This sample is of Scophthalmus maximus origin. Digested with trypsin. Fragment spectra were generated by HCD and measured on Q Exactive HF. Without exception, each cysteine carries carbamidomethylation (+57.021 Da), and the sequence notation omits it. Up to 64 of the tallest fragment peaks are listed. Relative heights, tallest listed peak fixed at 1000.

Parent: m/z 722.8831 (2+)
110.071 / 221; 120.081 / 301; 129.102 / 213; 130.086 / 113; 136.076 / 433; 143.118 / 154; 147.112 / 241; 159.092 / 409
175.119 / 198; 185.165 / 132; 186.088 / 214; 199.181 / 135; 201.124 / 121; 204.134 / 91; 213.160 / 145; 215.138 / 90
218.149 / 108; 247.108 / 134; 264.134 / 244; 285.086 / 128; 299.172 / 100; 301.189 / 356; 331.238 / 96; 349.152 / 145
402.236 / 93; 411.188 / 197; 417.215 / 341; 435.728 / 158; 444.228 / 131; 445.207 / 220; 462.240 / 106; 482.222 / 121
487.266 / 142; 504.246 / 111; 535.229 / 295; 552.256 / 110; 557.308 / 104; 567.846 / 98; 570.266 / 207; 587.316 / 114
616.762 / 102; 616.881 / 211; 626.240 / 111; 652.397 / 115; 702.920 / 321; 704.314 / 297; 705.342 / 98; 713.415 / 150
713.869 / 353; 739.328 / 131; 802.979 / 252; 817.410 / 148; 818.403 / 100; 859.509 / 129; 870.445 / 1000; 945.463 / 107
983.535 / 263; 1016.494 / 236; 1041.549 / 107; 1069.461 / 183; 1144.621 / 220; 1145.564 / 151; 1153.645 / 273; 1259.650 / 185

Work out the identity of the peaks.
y1+ (147.112), y2+ (204.134), y3+ (301.189), y4+ (402.236), y6+ (587.316), y8+ (870.445), y8++ (435.728), y9+ (983.535), y11+ (1153.645), b3+ (349.152), b4+ (462.240), y1-H2O+ (129.102), y1-NH3+ (130.086), b4-H2O+ (444.228), b4-NH3+ (445.207), b5-H2O+ (557.308), a2+ (264.134), int(PWNAT) (570.266), immonium Y (136.076), immonium W (159.092)

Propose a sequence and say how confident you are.
#1 QYGIIPWNATPGK (0.99)

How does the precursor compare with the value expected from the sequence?
Calculation gives m/z 722.8828, hence an error of +0.4 ppm.

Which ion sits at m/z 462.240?
m/z 462.240 corresponds to b4+, i.e. the first 4 residues (QYGI), charge 1+.

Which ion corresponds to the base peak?
m/z 870.445 is due to y8+, that is, the last 8 residues (PWNATPGK), charge 1+.

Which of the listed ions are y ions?
y1, y2, y3, y4, y6, y8, y9 and y11.